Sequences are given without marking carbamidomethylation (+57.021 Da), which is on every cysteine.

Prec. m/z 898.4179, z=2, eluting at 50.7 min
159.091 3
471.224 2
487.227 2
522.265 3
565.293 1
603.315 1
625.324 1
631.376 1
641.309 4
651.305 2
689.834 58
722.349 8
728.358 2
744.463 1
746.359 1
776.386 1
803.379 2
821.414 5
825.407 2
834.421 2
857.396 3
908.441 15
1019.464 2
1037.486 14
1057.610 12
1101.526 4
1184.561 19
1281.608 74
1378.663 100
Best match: GSSWPPFESVAEFAER 99%
Mods: none
Theoretical neutral mass: 1794.8213 Da
Precursor mass error: -0.0 ppm
Cleavages seen: 9 of 15
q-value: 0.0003
Protein match: Eukaryotic translation initiation factor 3 subunit L (PPAR00522_LOCUS1055, A0A7S0Y9T6)
Precursor neutral mass: 1794.821 Da
Peaks accounted for:
y(4) 522.265
y(5) 651.305
y(6) 722.349
y(7) 821.414
y(8) 908.441
y(9) 1037.486
y(10) 1184.561
y(11) 1281.608
y(11)++ 641.309
y(12) 1378.663
y(12)++ 689.834
y(9)-H2O 1019.464
internal PPFE 471.224
imm. W 159.091

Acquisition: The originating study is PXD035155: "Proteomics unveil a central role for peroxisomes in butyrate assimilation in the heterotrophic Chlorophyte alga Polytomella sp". Organism(s): Polytomella sp. SAG 198.80. Sample conditions: strain: SAG 198.80; material: cells; medium: HBP medium with butyrate (1 gC/L); time: exponential growth phase. Proteolytic enzyme: trypsin. The experiment used Q Exactive HF as its mass spectrometer.